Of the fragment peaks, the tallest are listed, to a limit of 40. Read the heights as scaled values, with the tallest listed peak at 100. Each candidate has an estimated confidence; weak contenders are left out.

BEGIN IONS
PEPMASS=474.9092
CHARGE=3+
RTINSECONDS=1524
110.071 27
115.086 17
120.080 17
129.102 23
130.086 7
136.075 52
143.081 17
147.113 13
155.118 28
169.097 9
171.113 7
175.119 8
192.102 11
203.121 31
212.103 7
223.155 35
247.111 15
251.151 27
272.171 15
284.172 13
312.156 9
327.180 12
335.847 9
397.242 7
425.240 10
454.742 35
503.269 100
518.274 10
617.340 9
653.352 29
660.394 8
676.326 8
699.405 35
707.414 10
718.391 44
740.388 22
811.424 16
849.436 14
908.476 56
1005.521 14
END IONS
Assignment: AASSTPPASPFHPR (secure)
Mods: none | Chemical formula: C63H95N19O19 | Theoretical neutral mass: 1421.7052 Da | Precursor mass error: +0.4 ppm | Explained intensity: 48% | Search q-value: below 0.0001 | Species: Toxoplasma gondii | Measured neutral mass: 1421.706 Da | Order not shown by the fragments: S3-T5, P10-H12
Annotated peaks:
175.119: y1
272.171: y2
653.352: y5
327.180: y5(2+)
740.388: y6
811.424: y7
908.476: y8
454.742: y8(2+)
1005.521: y9
503.269: y9(2+)
143.081: b2
212.103: b3-18
115.086: a2
169.097: internal PA
110.071: H immonium
120.080: F immonium

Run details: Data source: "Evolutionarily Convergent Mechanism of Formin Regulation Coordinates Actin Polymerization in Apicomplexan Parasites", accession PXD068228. Sample origin: Toxoplasma gondii ME49. Sample conditions: strain: ME49; extract: in-gel tryptic digest. Digestion protease: trypsin. Mass spectrometer used: Orbitrap Eclipse.